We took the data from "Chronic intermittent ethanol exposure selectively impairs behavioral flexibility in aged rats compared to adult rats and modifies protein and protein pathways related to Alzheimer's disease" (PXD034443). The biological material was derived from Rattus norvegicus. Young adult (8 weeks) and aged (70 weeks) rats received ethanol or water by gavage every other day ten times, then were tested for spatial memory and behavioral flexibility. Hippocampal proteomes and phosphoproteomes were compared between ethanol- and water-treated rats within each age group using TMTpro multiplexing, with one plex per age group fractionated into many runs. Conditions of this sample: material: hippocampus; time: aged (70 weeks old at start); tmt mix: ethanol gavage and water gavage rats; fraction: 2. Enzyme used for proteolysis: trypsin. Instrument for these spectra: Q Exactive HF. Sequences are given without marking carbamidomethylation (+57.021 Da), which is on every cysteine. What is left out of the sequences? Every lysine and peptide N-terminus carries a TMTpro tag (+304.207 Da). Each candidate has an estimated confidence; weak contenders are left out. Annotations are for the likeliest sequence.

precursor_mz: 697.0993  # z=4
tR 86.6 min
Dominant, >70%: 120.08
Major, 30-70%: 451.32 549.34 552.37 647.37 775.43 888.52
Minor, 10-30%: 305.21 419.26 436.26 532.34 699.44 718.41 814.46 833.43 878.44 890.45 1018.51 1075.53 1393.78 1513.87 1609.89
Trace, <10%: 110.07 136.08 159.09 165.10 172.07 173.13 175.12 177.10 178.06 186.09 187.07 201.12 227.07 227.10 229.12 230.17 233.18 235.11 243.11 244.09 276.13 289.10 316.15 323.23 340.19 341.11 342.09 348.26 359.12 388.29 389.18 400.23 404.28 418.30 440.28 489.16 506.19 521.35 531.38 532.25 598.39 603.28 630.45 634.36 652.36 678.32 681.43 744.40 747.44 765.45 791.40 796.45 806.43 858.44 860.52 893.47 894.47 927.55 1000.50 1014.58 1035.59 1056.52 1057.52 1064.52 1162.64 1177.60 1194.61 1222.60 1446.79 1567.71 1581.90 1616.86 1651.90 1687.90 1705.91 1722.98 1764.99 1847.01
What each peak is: y1 = 451.32; y2 = 552.37; y3 = 699.44; y4 = 814.46; y5 = 927.55; y6 = 1014.58; b1 = 419.26; b2 = 532.34; b3 = 647.37; b4 = 718.41; b5 = 833.43; b6 = 890.45; b7 = 1018.51; b8 = 1075.53; b9 = 1222.60; b12 = 1567.71; y3-H2O = 681.43; y4-H2O = 796.45; b7-H2O = 1000.50; b8-H2O = 1057.52; a9 = 1194.61; SI-CO internal = 173.13; GQ internal = 186.09; DA internal = 187.07; SI internal = 201.12; ID internal = 229.12; FS internal = 235.11; GQG internal = 243.11; ADG internal = 244.09; CQ internal = 289.10; SID internal = 316.15; DADG internal = 359.12; Imm-F = 120.08; intact tag = 305.21
Peptide call: NIDADGQGFCQGGFSIDFTK
Certainty: 0.99
Elemental formula: C110[13C]14H187N27[15N]4O39S
Neutral mass: 2784.368 Da
Stretches of unproven order: C10-G12, G13-F14